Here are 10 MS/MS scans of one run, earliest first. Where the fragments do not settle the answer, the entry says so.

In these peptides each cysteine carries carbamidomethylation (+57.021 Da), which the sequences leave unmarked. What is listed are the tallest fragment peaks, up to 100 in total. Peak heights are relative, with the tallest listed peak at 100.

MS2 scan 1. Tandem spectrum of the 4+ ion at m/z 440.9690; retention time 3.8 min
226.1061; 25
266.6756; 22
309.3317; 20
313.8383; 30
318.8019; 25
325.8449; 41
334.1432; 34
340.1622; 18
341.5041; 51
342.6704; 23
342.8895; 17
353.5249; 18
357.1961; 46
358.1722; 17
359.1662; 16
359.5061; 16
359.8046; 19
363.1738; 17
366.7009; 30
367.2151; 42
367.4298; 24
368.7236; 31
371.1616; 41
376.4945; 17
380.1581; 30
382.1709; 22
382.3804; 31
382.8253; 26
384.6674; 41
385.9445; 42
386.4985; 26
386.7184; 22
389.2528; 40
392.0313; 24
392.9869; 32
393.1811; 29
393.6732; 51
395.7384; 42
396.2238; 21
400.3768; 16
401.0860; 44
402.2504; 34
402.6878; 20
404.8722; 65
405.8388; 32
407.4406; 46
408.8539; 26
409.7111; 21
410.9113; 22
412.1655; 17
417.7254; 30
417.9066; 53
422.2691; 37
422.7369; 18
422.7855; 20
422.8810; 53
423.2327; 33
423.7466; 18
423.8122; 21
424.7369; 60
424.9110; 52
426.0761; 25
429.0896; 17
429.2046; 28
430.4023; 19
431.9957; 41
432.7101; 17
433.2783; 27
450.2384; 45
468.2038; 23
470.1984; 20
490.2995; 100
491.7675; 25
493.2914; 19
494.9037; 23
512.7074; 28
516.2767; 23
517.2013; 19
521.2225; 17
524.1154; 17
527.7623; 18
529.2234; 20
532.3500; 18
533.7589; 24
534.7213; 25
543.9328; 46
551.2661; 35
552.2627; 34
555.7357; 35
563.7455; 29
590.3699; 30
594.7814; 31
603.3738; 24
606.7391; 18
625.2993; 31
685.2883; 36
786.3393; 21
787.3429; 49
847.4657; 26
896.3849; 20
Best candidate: ASSHSSQTQGGGSVTK(+114.04)K (fair); else ASSHSSQTQGGGSVTKK(+114.04) (speculative)
Species: Homo sapiens
Peak assignments, taking the likeliest candidate: 389.2528 (y2+), 490.2995 (y3+), 367.2151 (y6++), 847.4657 (y8+), 325.8449 (y9+++), 470.1984 (b5+), 685.2883 (b7+), 786.3393 (b8+), 393.6732 (b8++), 386.7184 (y7-H2O++), 334.1432 (b7-H2O++), 384.6674 (b8-H2O++), 896.3849 (b9-H2O+), 534.7213 (b12-NH3++)

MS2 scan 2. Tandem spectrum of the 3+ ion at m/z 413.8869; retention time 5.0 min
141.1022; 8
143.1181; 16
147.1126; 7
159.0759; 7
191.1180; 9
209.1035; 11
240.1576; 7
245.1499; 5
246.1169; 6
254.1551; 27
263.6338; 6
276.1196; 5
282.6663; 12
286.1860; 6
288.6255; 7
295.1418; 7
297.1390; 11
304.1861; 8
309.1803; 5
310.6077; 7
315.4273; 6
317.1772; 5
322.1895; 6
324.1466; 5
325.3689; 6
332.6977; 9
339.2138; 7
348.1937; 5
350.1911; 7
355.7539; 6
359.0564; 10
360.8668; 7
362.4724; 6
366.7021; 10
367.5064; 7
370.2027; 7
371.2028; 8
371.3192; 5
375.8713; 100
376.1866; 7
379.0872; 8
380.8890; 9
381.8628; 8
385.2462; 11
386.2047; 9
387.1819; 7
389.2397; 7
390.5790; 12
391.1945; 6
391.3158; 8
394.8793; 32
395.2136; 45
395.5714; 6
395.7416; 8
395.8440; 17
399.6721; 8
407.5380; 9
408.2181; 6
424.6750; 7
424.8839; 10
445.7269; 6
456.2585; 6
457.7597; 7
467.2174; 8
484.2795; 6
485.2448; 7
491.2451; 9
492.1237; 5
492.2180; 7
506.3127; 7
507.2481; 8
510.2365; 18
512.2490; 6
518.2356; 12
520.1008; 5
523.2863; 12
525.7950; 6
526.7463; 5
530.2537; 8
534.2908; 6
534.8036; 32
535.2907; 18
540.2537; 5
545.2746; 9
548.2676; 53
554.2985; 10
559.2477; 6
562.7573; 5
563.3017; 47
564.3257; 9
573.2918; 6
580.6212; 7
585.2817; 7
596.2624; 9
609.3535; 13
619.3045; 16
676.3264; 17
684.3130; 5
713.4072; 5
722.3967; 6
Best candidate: HALK(+114.04)GAGTNEK (good)
Mods: a diglycine remnant of ubiquitin on K4
Monoisotopic mass: 1238.6367 Da
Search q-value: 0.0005
Species: Homo sapiens
Peak assignments: 147.1126 (y1+), 491.2451 (y4+), 548.2676 (y5+), 619.3045 (y6+), 676.3264 (y7+), 209.1035 (b2+), 322.1895 (b3+), 564.3257 (b4+), 282.6663 (b4++), 530.2537 (y5-H2O+)

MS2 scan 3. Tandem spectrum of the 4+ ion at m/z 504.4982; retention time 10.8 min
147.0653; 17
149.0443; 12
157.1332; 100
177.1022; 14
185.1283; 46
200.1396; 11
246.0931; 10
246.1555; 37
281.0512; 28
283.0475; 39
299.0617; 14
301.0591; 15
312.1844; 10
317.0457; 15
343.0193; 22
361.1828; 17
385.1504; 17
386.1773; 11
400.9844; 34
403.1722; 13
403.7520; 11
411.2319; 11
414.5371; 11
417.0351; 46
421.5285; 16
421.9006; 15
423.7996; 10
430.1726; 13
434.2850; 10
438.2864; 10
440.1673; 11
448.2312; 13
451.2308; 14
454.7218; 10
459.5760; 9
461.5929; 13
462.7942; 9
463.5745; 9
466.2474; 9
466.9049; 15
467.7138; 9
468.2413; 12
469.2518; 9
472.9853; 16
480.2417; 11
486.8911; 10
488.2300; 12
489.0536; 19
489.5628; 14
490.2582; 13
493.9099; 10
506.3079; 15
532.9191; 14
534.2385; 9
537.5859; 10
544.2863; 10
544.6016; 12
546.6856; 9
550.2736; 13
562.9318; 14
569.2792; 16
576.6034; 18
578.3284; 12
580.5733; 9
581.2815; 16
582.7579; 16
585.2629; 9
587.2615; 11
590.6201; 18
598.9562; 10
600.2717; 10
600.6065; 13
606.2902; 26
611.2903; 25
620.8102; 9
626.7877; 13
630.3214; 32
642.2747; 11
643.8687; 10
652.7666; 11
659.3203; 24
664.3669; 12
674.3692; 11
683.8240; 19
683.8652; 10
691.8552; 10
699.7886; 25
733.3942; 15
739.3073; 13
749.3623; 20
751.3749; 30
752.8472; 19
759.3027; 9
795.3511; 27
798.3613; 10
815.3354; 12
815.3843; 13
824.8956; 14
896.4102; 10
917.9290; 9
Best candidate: AIEGFNQSSHQK(+114.04)NVDAR (good)
Mods: a diglycine remnant of ubiquitin on K12
Monoisotopic mass: 2013.9617 Da
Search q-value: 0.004
Species: Homo sapiens
Peak assignments: 246.1555 (y2+), 361.1828 (y3+), 749.3623 (y12++), 185.1283 (b2+), 600.2717 (b11++), 683.8240 (y11-NH3++), 157.1332 (a2+)

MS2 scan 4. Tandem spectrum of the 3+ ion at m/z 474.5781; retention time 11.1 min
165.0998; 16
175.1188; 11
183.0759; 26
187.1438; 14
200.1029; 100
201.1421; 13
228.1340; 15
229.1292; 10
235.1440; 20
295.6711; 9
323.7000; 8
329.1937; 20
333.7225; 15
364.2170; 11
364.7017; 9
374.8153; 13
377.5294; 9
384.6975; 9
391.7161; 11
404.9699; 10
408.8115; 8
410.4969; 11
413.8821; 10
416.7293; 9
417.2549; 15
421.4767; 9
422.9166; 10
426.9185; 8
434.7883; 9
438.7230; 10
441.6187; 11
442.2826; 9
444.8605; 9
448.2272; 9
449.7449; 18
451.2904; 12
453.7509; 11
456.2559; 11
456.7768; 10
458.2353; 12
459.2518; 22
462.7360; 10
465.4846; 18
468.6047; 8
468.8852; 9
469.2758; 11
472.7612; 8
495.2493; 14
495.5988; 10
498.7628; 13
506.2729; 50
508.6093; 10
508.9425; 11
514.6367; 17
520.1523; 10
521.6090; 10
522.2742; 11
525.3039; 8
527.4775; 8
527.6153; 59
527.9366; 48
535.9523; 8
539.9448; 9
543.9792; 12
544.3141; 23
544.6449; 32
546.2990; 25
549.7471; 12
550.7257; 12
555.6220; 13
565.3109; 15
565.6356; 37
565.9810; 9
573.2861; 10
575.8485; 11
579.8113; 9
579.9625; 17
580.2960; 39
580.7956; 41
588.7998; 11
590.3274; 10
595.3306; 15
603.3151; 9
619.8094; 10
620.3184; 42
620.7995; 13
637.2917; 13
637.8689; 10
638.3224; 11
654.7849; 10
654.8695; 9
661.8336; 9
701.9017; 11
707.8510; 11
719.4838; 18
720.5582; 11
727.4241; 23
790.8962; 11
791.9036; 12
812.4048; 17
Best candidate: VYYVDHVEK(+114.04)R (good)
Mods: a diglycine remnant of ubiquitin on K9
Monoisotopic mass: 1420.7099 Da
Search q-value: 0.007
Species: Homo sapiens
Peak assignments: 175.1188 (y1+), 417.2549 (y2+), 546.2990 (y3+), 391.7161 (y5++), 498.7628 (y7++), 580.2960 (y8++), 661.8336 (y9++), 438.7230 (b7++), 235.1440 (a2+), 580.7956 (y8++ iso1)

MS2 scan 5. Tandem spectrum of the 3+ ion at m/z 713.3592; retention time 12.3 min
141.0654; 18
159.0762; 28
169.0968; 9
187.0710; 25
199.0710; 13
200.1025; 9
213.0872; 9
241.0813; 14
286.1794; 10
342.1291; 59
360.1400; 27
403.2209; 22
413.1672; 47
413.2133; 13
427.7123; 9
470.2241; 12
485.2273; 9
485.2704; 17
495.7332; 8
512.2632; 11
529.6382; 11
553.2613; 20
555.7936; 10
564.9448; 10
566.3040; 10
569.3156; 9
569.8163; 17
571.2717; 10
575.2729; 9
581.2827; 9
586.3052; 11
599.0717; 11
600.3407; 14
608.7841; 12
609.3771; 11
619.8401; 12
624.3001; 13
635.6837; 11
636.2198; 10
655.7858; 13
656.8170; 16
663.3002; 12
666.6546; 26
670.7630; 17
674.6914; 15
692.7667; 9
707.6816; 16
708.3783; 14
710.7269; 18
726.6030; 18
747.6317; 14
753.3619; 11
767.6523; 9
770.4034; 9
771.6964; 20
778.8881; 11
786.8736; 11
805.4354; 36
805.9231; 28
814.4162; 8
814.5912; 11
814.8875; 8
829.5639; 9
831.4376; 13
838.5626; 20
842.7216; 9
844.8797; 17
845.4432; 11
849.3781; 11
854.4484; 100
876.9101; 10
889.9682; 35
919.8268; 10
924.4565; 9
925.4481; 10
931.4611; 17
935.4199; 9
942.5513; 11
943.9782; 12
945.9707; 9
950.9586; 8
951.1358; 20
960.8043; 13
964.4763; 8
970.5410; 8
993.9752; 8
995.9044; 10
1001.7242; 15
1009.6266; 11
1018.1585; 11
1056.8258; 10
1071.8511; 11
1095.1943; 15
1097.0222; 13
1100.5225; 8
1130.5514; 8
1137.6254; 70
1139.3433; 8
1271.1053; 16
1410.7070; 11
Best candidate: (+42.01)-SETAPAETATPAPVEKSPAK(+114.04) (good)
Mods: acetylation on the N-terminus and a diglycine remnant of ubiquitin on K20
Monoisotopic mass: 2137.0539 Da
Species: Homo sapiens
Peak assignments: 485.2704 (y8++), 1137.6254 (y10+), 569.3156 (y10++), 619.8401 (y11++), 770.4034 (y14++), 805.9231 (y15++), 854.4484 (y16++), 889.9682 (y17++), 360.1400 (b3+), 845.4432 (y16-H2O++), 241.0813 (b2-H2O+), 342.1291 (b3-H2O+), 413.1672 (b4-H2O+), 707.6816 (precursor-NH3+++), 470.2241 (int PAETA), 571.2717 (int PAETAT)

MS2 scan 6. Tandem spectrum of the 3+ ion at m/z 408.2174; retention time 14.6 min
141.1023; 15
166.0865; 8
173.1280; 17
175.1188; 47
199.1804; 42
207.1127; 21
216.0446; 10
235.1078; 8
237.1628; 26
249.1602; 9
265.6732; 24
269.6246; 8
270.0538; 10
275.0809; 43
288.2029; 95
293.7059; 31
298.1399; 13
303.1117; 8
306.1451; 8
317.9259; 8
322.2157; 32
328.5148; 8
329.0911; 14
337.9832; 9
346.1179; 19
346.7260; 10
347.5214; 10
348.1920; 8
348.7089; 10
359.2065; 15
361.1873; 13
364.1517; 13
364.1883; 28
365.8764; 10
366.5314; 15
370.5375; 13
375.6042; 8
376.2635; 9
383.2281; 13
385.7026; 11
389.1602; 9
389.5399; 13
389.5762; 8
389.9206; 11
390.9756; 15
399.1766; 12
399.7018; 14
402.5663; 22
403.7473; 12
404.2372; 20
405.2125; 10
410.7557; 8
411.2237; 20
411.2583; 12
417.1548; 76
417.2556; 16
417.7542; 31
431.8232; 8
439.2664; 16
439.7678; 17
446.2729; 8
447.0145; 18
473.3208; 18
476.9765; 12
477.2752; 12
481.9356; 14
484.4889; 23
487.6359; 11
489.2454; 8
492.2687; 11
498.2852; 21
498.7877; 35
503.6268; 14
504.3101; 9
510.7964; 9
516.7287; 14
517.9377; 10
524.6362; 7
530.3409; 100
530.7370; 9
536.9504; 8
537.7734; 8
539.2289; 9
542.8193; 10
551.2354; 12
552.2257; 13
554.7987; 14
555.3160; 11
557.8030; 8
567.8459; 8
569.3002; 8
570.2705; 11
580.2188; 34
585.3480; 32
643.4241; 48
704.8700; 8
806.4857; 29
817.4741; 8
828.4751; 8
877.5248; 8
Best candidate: NCAAYLK(+114.04)LR (firm)
Mods: a diglycine remnant of ubiquitin on K7
Monoisotopic mass: 1221.6288 Da
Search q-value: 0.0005
Peak assignments: 175.1188 (y1+), 288.2029 (y2+), 530.3409 (y3+), 265.6732 (y3++), 643.4241 (y4+), 322.2157 (y4++), 806.4857 (y5+), 403.7473 (y5++), 877.5248 (y6+), 439.2664 (y6++), 554.7987 (y8++), 275.0809 (b2+), 346.1179 (b3+), 417.1548 (b4+), 580.2188 (b5+), 329.0911 (b3-NH3+), 389.1602 (a4+), 552.2257 (a5+), 303.1117 (int CAA), 306.1451 (int AAY), 348.1920 (int AYL), 439.7678 (y6++ iso1)

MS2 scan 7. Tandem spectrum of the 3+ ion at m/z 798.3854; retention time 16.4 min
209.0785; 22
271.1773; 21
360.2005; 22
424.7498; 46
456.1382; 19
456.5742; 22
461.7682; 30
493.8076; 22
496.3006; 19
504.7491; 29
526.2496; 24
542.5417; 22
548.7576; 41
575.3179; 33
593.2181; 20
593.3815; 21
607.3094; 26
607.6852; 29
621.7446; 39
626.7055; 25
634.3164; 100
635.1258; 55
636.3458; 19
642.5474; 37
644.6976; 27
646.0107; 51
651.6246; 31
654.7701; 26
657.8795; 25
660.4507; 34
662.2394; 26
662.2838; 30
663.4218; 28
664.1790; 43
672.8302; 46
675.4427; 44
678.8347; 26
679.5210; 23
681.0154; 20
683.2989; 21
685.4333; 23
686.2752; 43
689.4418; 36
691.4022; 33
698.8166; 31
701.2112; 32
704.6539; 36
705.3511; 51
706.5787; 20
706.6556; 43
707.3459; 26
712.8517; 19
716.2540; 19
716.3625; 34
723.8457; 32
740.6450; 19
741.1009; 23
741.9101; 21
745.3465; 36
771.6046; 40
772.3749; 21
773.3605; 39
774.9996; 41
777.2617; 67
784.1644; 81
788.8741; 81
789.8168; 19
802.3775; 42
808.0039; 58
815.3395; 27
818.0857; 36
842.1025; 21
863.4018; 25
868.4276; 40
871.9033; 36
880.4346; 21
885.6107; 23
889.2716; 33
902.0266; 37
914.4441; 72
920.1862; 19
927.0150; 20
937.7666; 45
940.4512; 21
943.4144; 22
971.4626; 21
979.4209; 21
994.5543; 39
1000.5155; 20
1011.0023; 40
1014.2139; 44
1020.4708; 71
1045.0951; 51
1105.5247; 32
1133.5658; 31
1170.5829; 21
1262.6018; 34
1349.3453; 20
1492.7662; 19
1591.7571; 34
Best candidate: MQNDSILK(+114.04)SELGNQSPSTSSR (good)
Mods: a diglycine remnant of ubiquitin on K8
Monoisotopic mass: 2392.1289 Da
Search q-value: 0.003
Species: Homo sapiens
Peak assignments: 634.3164 (y6+), 1020.4708 (y10+), 1133.5658 (y11+), 1262.6018 (y12+), 1591.7571 (y14+), 802.3775 (b7+), 678.8347 (b11-NH3++), 707.3459 (b12-NH3++), 871.9033 (b15-NH3++)

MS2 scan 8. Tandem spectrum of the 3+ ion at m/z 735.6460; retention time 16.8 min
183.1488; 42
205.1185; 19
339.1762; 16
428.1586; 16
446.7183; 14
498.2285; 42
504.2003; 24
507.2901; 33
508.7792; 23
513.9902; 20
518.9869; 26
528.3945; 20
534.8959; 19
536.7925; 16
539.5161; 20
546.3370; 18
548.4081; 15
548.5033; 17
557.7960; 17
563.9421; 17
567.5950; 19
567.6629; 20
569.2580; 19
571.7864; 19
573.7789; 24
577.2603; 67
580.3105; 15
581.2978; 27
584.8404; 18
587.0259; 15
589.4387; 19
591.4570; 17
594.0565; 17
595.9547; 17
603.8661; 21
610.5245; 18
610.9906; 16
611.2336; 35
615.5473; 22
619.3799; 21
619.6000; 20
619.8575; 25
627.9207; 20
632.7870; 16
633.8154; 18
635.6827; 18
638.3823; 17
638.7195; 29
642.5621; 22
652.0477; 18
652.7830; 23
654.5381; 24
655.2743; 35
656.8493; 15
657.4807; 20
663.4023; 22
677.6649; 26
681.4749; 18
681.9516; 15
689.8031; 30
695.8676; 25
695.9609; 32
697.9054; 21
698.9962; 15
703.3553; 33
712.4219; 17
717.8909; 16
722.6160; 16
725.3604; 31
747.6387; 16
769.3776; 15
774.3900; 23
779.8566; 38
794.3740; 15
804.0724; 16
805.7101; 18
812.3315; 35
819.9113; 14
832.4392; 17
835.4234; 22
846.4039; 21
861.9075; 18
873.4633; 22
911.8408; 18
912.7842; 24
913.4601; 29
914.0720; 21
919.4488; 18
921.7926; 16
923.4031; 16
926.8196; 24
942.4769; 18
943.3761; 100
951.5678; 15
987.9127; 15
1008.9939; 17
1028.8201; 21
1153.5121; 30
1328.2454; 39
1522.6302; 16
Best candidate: ETMCSSK(+114.04)NPIMSQCFDR (good)
Mods: a diglycine remnant of ubiquitin on K7
Monoisotopic mass: 2203.9119 Da
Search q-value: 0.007
Species: Homo sapiens
Peak assignments: 812.3315 (y6+), 943.3761 (y7+), 1153.5121 (y9+), 577.2603 (y9++), 987.9127 (y15++)

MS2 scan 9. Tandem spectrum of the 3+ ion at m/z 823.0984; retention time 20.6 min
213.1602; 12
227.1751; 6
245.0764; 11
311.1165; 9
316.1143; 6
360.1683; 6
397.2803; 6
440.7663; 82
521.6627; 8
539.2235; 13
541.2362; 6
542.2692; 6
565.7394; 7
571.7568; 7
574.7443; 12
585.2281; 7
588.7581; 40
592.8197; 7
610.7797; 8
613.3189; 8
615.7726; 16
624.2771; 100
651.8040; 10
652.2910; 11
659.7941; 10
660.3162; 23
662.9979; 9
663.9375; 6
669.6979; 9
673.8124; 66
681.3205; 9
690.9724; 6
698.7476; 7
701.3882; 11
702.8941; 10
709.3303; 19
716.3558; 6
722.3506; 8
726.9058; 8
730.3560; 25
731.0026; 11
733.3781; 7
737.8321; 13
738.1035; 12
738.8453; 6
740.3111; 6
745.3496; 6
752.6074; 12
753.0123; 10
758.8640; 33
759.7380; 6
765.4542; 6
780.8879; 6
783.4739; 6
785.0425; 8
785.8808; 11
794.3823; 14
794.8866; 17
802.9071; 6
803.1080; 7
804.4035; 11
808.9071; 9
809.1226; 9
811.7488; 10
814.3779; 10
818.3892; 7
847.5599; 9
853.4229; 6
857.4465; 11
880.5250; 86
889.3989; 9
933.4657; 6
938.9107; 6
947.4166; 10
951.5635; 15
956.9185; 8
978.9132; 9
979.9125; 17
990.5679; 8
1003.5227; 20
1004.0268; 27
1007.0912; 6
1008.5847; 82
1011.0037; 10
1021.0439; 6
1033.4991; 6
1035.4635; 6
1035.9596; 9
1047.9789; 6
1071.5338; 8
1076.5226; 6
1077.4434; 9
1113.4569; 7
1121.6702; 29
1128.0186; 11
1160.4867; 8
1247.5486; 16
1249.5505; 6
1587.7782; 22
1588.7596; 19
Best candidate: M(+15.99)HK(+114.04)EEHEVAVLGPPPSTILPR (tentative)
Peak assignments: 783.4739 (y7+), 880.5250 (y8+), 440.7663 (y8++), 794.3823 (b13++), 651.8040 (b10-H2O++), 652.2910 (b10-NH3++), 1033.4991 (b18-NH3++), 794.8866 (b13++ iso1)

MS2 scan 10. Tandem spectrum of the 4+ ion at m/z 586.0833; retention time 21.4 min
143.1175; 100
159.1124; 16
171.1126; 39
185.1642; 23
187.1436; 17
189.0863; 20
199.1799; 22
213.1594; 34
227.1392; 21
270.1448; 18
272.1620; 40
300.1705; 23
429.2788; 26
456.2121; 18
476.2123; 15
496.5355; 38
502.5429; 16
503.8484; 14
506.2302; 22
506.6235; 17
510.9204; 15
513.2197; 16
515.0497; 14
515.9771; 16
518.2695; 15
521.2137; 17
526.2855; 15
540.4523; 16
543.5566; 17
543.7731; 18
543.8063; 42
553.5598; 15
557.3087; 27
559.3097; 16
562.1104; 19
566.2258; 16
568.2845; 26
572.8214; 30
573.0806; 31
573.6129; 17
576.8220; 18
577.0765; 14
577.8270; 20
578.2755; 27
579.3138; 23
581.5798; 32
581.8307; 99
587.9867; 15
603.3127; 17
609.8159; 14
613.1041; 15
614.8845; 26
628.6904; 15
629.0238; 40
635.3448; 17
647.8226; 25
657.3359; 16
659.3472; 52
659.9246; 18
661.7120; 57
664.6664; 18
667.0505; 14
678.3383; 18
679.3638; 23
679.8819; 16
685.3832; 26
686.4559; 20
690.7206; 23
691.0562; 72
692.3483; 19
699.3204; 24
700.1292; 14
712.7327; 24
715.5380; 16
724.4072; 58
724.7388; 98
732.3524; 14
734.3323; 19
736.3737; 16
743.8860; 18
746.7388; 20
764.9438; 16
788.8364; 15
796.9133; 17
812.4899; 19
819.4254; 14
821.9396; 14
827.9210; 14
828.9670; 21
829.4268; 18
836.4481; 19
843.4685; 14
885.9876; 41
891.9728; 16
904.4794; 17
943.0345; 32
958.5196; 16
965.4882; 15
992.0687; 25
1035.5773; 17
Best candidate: GLTSVINQKLKDDEVAQLKK(+114.04) (good)
Mods: a diglycine remnant of ubiquitin on K20
Monoisotopic mass: 2340.3013 Da
Species: Homo sapiens
Peak assignments: 764.9438 (y12++), 828.9670 (y13++), 885.9876 (y14++), 628.6904 (y15+++), 992.0687 (y16++), 661.7120 (y16+++), 1035.5773 (y17++), 690.7206 (y17+++), 724.4072 (y18+++), 543.5566 (y18++++), 171.1126 (b2+), 272.1620 (b3+), 685.3832 (b7+), 635.3448 (y10-H2O++), 143.1175 (a2+), 581.5798 (precursor-H2O++++), 581.8307 (precursor-NH3++++), 543.8063 (y18++++ iso1), 724.7388 (y18+++ iso1)

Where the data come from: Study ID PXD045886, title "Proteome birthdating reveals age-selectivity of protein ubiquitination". Sample species: Homo sapiens. Conditions of this sample: treatment: vehicle (DMSO). Proteins were digested with trypsin. Peptides were fragmented with HCD and the spectra were recorded on Orbitrap Fusion Lumos.